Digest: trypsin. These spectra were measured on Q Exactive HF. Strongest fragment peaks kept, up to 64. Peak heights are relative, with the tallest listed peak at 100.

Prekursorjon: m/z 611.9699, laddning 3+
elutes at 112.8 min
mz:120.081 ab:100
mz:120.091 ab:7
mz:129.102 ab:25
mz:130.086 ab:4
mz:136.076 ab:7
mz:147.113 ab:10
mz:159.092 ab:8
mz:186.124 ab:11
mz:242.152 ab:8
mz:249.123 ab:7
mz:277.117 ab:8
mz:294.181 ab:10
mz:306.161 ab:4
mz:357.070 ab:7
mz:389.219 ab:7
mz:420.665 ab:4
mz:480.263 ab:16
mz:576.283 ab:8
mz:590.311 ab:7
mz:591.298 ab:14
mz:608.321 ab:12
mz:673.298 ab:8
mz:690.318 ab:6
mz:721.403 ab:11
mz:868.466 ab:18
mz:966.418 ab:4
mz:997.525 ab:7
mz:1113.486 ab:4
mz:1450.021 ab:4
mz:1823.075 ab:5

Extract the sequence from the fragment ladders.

At charge 3+, a precursor m/z of 611.9699 gives a neutral mass of 1832.888 Da.

From a start of water plus a proton (19.018), the y ions read from the C-terminal end:
y1 147.113: +128.095 = K
y2 294.181: +147.068 = F
y3 480.263: +186.082 = W
y4 608.321: +128.058 = Q
y5 721.403: +113.082 = L/I
y6 868.466: +147.063 = F
y7 997.525: +129.059 = E
Whole peptide (MH+) minus the last y ion: 836.37 = an unresolved gap

We read the b series from the N-terminus, starting from a proton (1.007):
b2 186.124: +185.117 = maybe G + K; order not shown
b ion 576.283: +390.159 = an unresolved gap
b ion 690.318: +114.035 = N
b ion 966.418: +276.100 = maybe E + F; order not shown
b ion 1113.486: +147.068 = F

Joining the ladders at b 690.318 and y 997.525: 147.06 = F

The steps fix {185.117}{390.159}NFEFLQWFK, where a mass stands for residues that they leave open. Mass does not tell L from I, so L stands for either.

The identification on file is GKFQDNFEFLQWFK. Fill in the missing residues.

185.117 Da is GK, whose residues add up to 185.116.
390.159 Da is FQD, whose residues add up to 390.154.
The peptide's calculated mass is 1832.889 Da.

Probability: 0.99
Peak identities: 120.081 is imm(F); 129.102 is y(1)-18; 130.086 is y(1)-17; 147.113 is y(1); 159.092 is imm(W); 186.124 is b(2); 242.152 is internal LQ; 249.123 is internal FE-28; 277.117 is internal FE; 294.181 is y(2); 389.219 is internal FLQ; 480.263 is y(3); 576.283 is b(5); 590.311 is y(4)-18; 591.298 is y(4)-17; 608.321 is y(4); 673.298 is b(6)-17; 690.318 is b(6); 721.403 is y(5); 868.466 is y(6); 966.418 is b(8); 997.525 is y(7); 1113.486 is b(9)